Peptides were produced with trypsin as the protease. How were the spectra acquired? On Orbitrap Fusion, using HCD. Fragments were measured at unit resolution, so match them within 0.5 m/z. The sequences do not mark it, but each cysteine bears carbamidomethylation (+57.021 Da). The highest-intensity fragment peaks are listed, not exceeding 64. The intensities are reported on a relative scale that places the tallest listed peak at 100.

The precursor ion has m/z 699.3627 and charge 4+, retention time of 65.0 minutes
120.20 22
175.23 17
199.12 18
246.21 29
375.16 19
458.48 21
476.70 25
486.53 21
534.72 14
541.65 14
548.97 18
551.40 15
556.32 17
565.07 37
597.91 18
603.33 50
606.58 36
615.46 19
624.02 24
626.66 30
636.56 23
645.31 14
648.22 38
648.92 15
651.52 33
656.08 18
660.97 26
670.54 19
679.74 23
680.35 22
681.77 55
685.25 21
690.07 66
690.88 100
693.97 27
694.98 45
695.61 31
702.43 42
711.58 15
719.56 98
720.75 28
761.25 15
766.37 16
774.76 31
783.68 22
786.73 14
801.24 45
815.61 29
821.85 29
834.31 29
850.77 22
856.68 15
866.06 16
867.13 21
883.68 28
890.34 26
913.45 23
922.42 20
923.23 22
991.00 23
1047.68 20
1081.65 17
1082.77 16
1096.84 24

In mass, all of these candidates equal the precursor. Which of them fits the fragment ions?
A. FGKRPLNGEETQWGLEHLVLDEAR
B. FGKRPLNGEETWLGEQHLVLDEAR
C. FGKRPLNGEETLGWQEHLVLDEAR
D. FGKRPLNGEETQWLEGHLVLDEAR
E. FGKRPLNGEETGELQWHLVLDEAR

A
Series b and y, matched ions: 26 for A, 19 for B, 20 for C, 21 for D and 19 for E.

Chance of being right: 99%
Assignments: [(175.23, "y1 +R"), (246.21, "y2 +A"), (375.16, "y3 +E"), (603.33, "y5 +LD"), (702.43, "y6 +V"), (815.61, "y7 +L"), (1081.65, "y9 +EH"), (597.91, "y10^2 +L"), (626.66, "y11^2 +G"), (719.56, "y12^2 +W"), (783.68, "y13^2 +Q"), (834.31, "y14^2 +T"), (565.07, "b10^2"), (679.74, "b12^2 +TQ"), (801.24, "b14^2 +WG"), (922.42, "b16^2 +LE"), (660.97, "b17^3 +H"), (1096.84, "b19^2 +LV"), (850.77, "b22^3 +LDE"), (670.54, "b12-18^2"), (615.46, "b11^2 or b16^3"), (694.98, "precursor-18^4"), (120.20, "immonium F")]